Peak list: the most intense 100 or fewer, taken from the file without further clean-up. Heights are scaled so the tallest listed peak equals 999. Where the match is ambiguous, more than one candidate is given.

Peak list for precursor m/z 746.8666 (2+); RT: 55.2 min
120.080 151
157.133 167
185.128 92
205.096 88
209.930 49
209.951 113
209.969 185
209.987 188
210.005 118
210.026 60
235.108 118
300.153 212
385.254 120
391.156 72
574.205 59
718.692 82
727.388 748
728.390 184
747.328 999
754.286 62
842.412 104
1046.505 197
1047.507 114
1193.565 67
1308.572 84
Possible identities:
1. ALDFGFDPMNPLR | very strong
Molecular formula: C68H101N17O19S
Mass error: +0.4 ppm
Intensity explained: 51%
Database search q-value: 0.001
Observed mass: 1491.719 Da
Residues the ladder does not order: A1-L2, G5-F6, P8-N10, P11-R13
Identified fragments:
385.254 → y3
727.388 → y6
842.412 → y7
1046.505 → y9
1193.565 → y10
185.128 → b2
300.153 → b3
157.133 → a2
205.096 → internal FG
120.080 → imm F
728.390 → y6 13C
1047.507 → y9 13C

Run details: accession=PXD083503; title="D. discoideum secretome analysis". Organism: Dictyostelium discoideum. Protein cleavage by trypsin. Instrument for these spectra: Q Exactive.